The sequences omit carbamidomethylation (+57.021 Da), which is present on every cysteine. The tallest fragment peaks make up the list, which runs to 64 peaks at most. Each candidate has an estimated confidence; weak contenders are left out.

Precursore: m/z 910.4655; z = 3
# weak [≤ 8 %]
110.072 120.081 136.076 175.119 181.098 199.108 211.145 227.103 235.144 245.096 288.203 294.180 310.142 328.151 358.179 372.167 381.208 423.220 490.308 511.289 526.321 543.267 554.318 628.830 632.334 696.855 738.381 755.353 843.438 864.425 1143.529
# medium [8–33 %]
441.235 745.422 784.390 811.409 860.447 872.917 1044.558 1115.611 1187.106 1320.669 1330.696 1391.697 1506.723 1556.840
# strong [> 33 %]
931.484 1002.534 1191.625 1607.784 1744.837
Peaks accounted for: 175.119: y1 +R | 288.203: y2 +L | 632.334: y5 +QSE | 745.422: y6 +I | 860.447: y7 +D | 931.484: y8 +A | 1044.558: y9 +L | 1191.625: y10 +F | 1320.669: y11 +E | 1391.697: y12 +A | 1506.723: y13 +D | 1607.784: y14 +T | 1744.837: y15 +H | 872.917: y15²⁺ | 245.096: b2 +M[Oxidation]P | 358.179: b3 +L | 864.425: y15-NH3²⁺ | 181.098: b2-CH4SO | 294.180: b3-CH4SO | 696.855: b13-NH3²⁺ | 211.145: int(PL) | 110.072: imm(H) | 120.081: imm(F)
Putative peptide: M[Oxidation]PLSNLTIVHTDAEFLADIQSELR
Estimated confidence: 99%
Mass error: +0.2 ppm
Bonds covered: 15 of 23
Precursor neutral mass: 2728.375 Da

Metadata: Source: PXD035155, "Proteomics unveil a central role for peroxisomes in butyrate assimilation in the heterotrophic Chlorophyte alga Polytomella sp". Organism: Polytomella sp. SAG 198.80. Conditions of this sample: strain: SAG 198.80; material: cells; medium: HAP medium with acetate (1 gC/L); time: exponential growth phase. The sample was digested using trypsin. The data come from Q Exactive HF.